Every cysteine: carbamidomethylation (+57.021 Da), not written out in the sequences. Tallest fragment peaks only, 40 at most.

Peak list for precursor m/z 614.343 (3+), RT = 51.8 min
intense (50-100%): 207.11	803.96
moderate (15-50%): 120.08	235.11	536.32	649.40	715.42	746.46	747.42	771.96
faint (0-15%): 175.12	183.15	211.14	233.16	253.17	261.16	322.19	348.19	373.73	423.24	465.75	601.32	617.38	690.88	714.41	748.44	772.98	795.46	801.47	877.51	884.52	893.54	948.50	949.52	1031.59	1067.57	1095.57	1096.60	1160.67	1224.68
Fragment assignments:
175.12,y1 +R
322.19,y2 +F
423.24,y3 +T
536.32,y4 +L
649.40,y5 +L
746.46,y6 +P
373.73,y6++
893.54,y7 +F
690.88,y11++
747.42,y12++ +L
803.96,y13++ +I
235.11,b2 +SF
348.19,b3 +I
617.38,b5 +LR
801.47,b7 +PS
948.50,b8 +M[Oxidation]
1095.57,b9 +F
715.42,y12-CH4SO++
771.96,y13-CH4SO++
795.46,y13-NH3++
465.75,b8-H2O++
207.11,a2
1067.57,a9
183.15,int. PL-CO
211.14,int. PL
233.16,int. FI-CO
261.16,int. FI
120.08,F immonium
Rank 1: SFILRPSM[Oxidation]FPLLTFR
Assignment confidence: high
Bond coverage: 12 of 14
From protein: Cytochrome P450 11B1, mitochondrial (CYP11B1, P15538)
Protein's organism: Homo sapiens

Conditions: Sample: Homo sapiens. Fragment ions were generated by HCD.